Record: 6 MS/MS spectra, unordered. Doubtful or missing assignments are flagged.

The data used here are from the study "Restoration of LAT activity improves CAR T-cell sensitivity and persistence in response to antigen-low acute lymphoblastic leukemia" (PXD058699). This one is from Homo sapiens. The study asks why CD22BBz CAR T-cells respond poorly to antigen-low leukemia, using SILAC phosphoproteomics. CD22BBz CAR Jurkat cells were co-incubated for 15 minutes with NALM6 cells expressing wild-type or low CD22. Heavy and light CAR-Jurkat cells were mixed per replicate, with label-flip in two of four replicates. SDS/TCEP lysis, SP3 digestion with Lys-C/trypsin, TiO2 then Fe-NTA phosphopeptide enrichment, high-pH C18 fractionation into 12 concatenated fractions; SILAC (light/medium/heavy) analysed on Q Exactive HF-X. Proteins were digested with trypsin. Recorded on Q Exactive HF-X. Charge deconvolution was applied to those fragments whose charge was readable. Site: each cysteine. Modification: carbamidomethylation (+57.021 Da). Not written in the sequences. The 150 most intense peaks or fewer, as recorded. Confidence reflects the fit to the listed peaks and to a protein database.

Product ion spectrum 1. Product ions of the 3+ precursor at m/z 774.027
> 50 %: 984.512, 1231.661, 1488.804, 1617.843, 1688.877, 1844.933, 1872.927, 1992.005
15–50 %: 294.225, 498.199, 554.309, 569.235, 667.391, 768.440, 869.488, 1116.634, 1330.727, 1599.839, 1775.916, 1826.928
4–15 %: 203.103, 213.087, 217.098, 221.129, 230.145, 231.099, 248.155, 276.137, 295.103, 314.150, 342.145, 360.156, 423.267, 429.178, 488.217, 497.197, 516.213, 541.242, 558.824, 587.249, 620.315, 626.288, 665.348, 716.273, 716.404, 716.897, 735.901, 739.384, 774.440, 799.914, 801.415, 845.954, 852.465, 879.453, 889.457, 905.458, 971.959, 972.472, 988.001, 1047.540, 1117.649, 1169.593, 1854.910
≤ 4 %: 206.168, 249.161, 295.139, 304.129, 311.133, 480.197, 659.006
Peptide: ETFSS(ph)AEGTVDK(+4)DTTIMELR(+6), good, 85%; ETFS(ph)SAEGTVDK(+4)DTTIMELR(+6), speculative, 10%
Chemical formula: C87[13C]6H149[2H]4N24O40PS
From protein: Transcriptional regulator ATRX (ATRX, P46100)
Order not fixed by the main ion series: E1-T2, S4-S5, G8-T9, L19-R20
Explained peaks for the leading candidate:
  1992.005 y18-H3PO4
  1488.804 y13
  1844.933 y17-H3PO4
  1231.661 y10
  984.512 y8
  1688.877 y15
  1617.843 y14
  869.488 y7
  768.440 y6
  667.391 y5
  294.225 y2
  554.309 y4
  1599.839 y14-H2O
  1330.727 y11
  1116.634 y9
  213.087 b2-H2O
  203.103 a2
  231.099 b2
  558.824 y9^2+
  735.901 y13-H2O^2+
  423.267 y3
  971.959 y17^2+
  360.156 b3-H2O
  248.155 internal DK(+4)
  852.465 y7-NH3
  879.453 y16-H3PO4^2+

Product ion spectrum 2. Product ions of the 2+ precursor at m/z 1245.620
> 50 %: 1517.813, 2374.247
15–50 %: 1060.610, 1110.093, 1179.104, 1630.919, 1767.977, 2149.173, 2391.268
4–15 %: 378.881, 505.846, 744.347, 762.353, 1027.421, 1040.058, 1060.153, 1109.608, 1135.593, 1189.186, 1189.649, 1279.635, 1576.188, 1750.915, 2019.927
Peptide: SSS(ph)APNVHINTIEPVNIDDLIR(+6), tentative, 50%; S(ph)SSAPNVHINTIEPVNIDDLIR(+6), speculative, 35%; SS(ph)SAPNVHINTIEPVNIDDLIR(+6), speculative, 5%
From protein: Serine/threonine-protein kinase B-raf (BRAF, P15056)
Explained peaks for the leading candidate:
  1517.813 y13
  2149.173 y19
  1060.610 y9
  1767.977 y15
  1630.919 y14
  1109.608 y20-H3PO4^2+
  1189.649 y10
  762.353 b8-H3PO4
  1750.915 y15-NH3

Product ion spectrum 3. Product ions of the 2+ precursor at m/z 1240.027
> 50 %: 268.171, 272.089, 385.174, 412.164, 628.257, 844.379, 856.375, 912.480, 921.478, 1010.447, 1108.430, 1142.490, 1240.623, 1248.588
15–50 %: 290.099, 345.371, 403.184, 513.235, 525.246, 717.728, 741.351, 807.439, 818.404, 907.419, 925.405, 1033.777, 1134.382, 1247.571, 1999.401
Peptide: DSSIIDPGTEQDLPS(ph)PENSS(ph)VK(+4), speculative, 30%; DSSIIDPGTEQDLPS(ph)PENS(ph)SVK(+4), speculative, 25%
Explained peaks for the leading candidate:
  1010.447 y9-H3PO4
  1108.430 y9
  385.174 b4-H2O
  272.089 b3-H2O
  844.379 y7
  628.257 internal PGTEQD
  403.184 b4
  290.099 b3

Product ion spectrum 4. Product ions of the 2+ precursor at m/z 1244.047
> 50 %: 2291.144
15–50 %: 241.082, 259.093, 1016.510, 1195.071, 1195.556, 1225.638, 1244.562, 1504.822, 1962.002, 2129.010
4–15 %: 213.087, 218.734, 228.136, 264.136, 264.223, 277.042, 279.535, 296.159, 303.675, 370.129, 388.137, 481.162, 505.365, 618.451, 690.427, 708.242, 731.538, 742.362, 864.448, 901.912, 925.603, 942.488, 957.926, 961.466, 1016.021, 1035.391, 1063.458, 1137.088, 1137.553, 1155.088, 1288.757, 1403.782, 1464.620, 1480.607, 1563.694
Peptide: YPS(ph)CES(ph)VTDEYAGHLIQILK(+4), good, 85%; Y(ph)PS(ph)CESVTDEYAGHLIQILK(+4), speculative, 5%
Chemical formula: C103H157[2H]4N25O40P2S
From protein: A-kinase anchor protein 11 (AKAP11, Q9UKA4)
Order not fixed by the main ion series: Y1-V7, E10-A12, G13-H14, Q17-I18, L19-K20
Explained peaks for the leading candidate:
  2129.010 y18-H3PO4
  1195.071 precursor-H3PO4^2+
  1504.822 y13
  1962.002 y17-H3PO4
  1288.757 y11
  1403.782 y12
  731.538 y6
  1063.458 b18-H3PO4^2+
  505.365 y4
  925.603 y8
  264.223 y2
  618.451 y5

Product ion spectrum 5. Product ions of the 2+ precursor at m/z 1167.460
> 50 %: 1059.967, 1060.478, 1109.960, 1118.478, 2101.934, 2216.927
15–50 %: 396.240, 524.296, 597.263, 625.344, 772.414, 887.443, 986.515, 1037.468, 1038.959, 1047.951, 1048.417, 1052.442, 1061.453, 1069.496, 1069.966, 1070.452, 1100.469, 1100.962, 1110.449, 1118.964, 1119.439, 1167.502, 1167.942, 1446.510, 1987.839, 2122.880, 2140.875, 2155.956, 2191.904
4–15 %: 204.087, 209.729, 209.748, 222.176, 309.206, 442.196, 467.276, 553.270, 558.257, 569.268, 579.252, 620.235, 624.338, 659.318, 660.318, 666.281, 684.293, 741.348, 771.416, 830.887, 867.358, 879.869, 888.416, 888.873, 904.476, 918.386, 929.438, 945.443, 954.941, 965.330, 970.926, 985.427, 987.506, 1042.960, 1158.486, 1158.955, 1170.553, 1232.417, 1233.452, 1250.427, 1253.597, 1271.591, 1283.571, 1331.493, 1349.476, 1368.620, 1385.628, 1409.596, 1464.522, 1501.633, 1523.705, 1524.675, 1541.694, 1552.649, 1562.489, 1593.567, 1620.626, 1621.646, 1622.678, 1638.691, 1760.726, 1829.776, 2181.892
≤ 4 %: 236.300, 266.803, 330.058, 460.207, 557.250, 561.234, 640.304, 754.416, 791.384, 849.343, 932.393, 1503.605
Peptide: TEGTAHSS(ph)NTS(ph)DVDFTGASSAK(+4), fair, 75%; TEGTAHSS(ph)NT(ph)SDVDFTGASSAK(+4), speculative, 20%
From protein: Metal-response element-binding transcription factor 2 (MTF2, Q9Y483)
Explained peaks for the leading candidate:
  1118.478 precursor-H3PO4^2+
  772.414 y8
  597.263 b6
  524.296 y6
  396.240 y4
  887.443 y9
  986.515 y10
  625.344 y7
  684.293 b7
  579.252 b6-H2O
  867.358 b9-H3PO4
  309.206 y3
  569.268 a6
  1271.591 y13-H3PO4
  1158.955 precursor-NH3^2+
  1170.553 y12-H3PO4
  965.330 b9
  222.176 y2
  1552.649 y15-H3PO4
  467.276 y5
  666.281 b7-H2O
  442.196 b5-H2O
  1250.427 b12-H3PO4
  1464.522 b14-H3PO4
  1385.628 y14-H3PO4
  1562.489 b14
  888.873 y17-H3PO4^2+
  460.207 b5

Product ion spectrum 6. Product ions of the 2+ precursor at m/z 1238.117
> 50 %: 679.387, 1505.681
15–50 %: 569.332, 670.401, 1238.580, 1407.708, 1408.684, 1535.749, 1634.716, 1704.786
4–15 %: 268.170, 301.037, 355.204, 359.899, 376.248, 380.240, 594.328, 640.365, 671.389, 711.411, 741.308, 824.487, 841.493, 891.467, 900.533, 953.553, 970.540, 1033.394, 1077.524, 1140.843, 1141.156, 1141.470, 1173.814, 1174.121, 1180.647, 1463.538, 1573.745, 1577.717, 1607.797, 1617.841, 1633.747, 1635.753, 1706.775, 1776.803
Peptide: LSVSSLLAAGAPMSSSAS(ph)VPNLSSR(+6), speculative, 30%; LSVSSLLAAGAPMSSS(ph)ASVPNLSSR(+6), speculative, 25%; LSVSSLLAAGAPMSS(ph)SASVPNLSSR(+6), speculative, 20%; LSVSSLLAAGAPMS(ph)SSASVPNLSSR(+6), speculative, 15%
From protein: E3 ubiquitin-protein ligase HECTD1 (HECTD1, Q9ULT8)
Explained peaks for the leading candidate:
  1505.681 y14
  679.387 y6
  1704.786 y17
  1535.749 y16-H3PO4
  1407.708 y14-H3PO4
  569.332 b6-H2O
  824.487 b9-H2O
  1633.747 y16
  355.204 y3
  1180.647 b13-H2O
  970.540 b11
  268.170 y2